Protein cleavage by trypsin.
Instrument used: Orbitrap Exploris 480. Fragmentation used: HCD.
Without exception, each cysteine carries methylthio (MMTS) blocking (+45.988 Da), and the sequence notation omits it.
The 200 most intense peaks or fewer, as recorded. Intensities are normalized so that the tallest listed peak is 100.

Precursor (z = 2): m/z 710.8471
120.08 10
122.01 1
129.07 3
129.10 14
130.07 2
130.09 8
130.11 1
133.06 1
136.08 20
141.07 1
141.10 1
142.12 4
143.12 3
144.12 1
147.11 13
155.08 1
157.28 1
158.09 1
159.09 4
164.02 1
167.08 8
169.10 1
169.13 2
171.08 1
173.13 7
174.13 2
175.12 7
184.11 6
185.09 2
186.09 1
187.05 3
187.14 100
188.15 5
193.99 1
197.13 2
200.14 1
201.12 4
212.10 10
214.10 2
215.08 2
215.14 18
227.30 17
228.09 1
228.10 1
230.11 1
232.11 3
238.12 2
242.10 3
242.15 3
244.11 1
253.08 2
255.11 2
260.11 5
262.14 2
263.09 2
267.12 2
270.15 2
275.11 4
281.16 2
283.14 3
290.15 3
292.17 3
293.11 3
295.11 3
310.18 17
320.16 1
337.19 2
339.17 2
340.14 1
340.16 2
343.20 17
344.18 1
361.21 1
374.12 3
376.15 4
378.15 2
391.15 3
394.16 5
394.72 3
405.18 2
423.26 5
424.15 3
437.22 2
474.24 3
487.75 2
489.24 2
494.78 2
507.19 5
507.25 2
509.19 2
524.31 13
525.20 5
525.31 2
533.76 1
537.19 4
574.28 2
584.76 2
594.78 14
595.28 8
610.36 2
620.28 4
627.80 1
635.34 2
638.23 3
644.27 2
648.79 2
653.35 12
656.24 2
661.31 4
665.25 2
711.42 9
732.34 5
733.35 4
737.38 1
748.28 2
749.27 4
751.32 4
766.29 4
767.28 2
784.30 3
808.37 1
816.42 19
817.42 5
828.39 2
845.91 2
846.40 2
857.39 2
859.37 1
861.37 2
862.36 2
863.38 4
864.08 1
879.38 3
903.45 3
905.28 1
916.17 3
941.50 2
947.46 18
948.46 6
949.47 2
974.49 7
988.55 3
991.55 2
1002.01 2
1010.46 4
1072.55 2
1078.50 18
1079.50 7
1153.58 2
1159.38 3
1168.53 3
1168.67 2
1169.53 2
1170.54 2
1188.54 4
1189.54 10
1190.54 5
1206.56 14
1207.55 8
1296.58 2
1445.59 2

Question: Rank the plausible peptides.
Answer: TIQMMYETIYK
Posterior probability: 99%

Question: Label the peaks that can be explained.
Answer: 129.10 = y1-H2O; 130.09 = y1-NH3; 130.11 = y1-H2O isotope; 136.08 = imm. Y; 147.11 = y1; 187.14 = a2; 188.15 = a2 isotope; 197.13 = b2-H2O; 215.14 = b2; 232.11 = internal QM-CO; 242.15 = internal IQ; 260.11 = internal QM; 263.09 = internal MM; 267.12 = internal MY-CO; 292.17 = y2-H2O; 293.11 = internal YE; 295.11 = internal MY; 310.18 = y2; 343.20 = b3; 344.18 = internal ETI; 376.15 = internal YET-H2O; 391.15 = internal QMM; 394.16 = internal YET; 423.26 = y3; 424.15 = internal MYE; 474.24 = b4; 507.25 = internal YETI; 524.31 = y4; 525.20 = internal MYET; 525.31 = y4 isotope; 594.78 = y9-H2O²⁺; 595.28 = y9-H2O²⁺ isotope; 635.34 = y5-H2O; 653.35 = y5; 751.32 = b6-NH3; 816.42 = y6; 817.42 = y6 isotope; 879.38 = b7-H2O; 947.46 = y7; 948.46 = y7 isotope; 949.47 = y7 2nd isotope; 1078.50 = y8; 1079.50 = y8 isotope; 1188.54 = y9-H2O; 1189.54 = y9-NH3; 1190.54 = y9-NH3 isotope; 1206.56 = y9; 1207.55 = y9 isotope

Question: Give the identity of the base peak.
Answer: The ion at m/z 187.14 is a2, corresponding to the first 2 residues (TI), charge 1+, minus CO.